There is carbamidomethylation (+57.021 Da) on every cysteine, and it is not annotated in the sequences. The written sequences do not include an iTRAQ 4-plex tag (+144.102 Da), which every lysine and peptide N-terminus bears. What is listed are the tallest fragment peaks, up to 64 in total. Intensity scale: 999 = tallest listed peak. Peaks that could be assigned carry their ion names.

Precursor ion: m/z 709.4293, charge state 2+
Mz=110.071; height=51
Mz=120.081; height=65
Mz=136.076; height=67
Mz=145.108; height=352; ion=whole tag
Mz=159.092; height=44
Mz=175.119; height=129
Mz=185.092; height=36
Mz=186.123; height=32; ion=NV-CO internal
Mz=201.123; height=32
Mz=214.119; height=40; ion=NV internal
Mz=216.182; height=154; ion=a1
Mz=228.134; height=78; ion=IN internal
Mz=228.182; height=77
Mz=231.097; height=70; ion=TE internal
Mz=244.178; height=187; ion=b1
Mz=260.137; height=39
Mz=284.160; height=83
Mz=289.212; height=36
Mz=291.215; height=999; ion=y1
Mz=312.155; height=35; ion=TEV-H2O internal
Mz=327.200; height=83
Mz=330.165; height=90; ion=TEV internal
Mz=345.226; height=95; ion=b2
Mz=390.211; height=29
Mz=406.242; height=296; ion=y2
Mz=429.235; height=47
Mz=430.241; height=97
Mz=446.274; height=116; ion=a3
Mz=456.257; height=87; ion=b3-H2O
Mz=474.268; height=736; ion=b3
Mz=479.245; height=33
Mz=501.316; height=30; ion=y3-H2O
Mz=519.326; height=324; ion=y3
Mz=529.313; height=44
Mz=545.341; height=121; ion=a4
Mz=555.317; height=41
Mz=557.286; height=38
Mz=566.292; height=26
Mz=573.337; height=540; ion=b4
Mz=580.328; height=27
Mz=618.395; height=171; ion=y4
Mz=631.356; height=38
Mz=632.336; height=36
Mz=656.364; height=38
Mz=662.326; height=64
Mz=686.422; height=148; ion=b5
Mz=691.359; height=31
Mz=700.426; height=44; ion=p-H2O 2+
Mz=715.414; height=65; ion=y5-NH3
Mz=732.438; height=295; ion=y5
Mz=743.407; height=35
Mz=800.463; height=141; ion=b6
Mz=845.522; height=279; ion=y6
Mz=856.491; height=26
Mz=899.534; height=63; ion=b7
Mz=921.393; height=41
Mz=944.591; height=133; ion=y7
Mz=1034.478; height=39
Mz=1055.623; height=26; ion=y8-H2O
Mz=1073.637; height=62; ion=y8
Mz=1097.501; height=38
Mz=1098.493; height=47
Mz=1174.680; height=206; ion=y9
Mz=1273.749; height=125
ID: VTEVINVLDK, 99%
Chemical formula: C58[13C]6H112N14[15N]2O19 | Calculated monoisotopic mass: 1416.8432 Da | Precursor error: +0.6 ppm | Matched intensity: 78% | Measured neutral mass: 1416.844 Da | Stretches of unproven order: none

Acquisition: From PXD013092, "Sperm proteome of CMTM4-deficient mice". Taxon: Mus musculus. Conditions of this sample: material: sperm; itraq mix: Cmtm4 knockout and wild type. The proteins were cleaved with trypsin. The measurements were made on Q Exactive.